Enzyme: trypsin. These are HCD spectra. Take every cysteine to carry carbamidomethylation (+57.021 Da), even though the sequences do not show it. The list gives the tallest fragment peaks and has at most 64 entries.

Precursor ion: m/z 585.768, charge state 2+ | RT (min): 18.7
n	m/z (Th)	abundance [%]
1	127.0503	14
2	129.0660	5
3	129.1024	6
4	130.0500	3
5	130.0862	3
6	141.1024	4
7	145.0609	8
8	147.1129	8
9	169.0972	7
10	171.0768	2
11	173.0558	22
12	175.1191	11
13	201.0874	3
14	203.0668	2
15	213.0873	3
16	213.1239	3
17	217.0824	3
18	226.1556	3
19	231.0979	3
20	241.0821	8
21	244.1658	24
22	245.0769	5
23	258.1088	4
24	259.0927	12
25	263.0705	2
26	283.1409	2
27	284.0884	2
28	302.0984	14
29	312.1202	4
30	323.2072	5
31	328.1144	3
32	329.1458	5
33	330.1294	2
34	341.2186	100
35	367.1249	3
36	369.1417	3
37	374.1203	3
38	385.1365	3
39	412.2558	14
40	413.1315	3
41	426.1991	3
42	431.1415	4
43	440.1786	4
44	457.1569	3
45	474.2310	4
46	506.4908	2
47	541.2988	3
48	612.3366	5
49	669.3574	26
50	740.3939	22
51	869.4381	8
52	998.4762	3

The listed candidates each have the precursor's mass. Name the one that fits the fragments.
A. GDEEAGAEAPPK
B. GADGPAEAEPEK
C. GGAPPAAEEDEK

(A)

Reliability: 0.99
Interpreted peaks:
147.1129,y1 +K
244.1658,y2 +P
341.2186,y3 +P
412.2558,y4 +A
541.2988,y5 +E
612.3366,y6 +A
669.3574,y7 +G
740.3939,y8 +A
869.4381,y9 +E
998.4762,y10 +E
173.0558,b2 +GD
302.0984,b3 +E
431.1415,b4 +E
129.1024,y1-H2O
130.0862,y1-NH3
226.1556,y2-H2O
323.2072,y3-H2O
284.0884,b3-H2O
413.1315,b4-H2O
145.0609,a2
129.0660,int. AG
141.1024,int. AP-CO
169.0972,int. AP
201.0874,int. EA
217.0824,int. DE-CO
231.0979,int. EE-CO
241.0821,int. EE-H2O
245.0769,int. DE
258.1088,int. EAG
259.0927,int. EE
312.1202,int. EEA-H2O
329.1458,int. EAGA
330.1294,int. EEA
374.1203,int. DEE